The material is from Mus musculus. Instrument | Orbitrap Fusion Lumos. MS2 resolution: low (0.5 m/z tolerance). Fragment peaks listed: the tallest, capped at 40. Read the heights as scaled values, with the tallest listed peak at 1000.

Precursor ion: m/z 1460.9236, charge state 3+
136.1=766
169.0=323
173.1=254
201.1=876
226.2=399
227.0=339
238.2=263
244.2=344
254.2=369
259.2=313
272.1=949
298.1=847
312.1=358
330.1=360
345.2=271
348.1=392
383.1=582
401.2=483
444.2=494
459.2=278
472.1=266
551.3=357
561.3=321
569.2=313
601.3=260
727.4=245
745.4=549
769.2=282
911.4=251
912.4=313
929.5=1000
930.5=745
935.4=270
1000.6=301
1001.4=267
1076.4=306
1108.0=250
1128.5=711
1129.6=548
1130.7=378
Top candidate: unknown